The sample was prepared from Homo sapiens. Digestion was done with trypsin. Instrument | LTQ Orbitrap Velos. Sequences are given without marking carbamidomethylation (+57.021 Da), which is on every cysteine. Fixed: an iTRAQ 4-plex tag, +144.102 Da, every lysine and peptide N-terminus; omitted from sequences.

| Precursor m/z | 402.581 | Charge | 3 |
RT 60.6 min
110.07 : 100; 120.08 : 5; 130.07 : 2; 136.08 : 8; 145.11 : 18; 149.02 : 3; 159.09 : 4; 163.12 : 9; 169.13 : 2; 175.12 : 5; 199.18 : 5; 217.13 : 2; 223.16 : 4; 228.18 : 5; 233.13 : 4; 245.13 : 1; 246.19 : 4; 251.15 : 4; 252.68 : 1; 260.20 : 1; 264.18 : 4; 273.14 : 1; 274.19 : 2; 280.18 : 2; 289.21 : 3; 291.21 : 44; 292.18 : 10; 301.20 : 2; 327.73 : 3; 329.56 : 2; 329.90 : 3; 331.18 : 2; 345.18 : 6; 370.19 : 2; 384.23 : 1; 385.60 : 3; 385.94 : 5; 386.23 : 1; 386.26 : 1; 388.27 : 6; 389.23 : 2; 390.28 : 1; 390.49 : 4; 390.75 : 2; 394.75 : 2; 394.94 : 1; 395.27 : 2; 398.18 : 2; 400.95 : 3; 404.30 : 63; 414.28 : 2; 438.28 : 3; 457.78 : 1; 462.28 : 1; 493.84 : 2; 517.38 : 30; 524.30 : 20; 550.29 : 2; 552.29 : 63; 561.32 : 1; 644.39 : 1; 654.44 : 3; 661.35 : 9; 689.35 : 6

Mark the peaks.
y1+ +K = 291.21, y2+ +I = 404.30, y3+ +L = 517.38, y4+ +H = 654.44, y4++ = 327.73, y6++ +PY = 457.78, b1+ +F = 292.18, b2+ +P = 389.23, b3+ +Y = 552.29, b4+ +H = 689.35, b4++ = 345.18, y1-NH3+ = 274.19, a1+ = 264.18, a3+ = 524.30, a4+ = 661.35, HL-CO internal = 223.16, HL internal = 251.15, PYH internal = 398.18, immonium H = 110.07, immonium F = 120.08, immonium Y = 136.08, tag ion = 145.11

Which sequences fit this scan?
FPYHLIK
Estimated confidence: near certain

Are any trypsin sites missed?
No missed cleavages.

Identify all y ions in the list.
y1, y2, y3, y4 and y6.

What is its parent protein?
Gametocyte-specific factor 1 (GTSF1, Q8WW33), residues 30 to 36.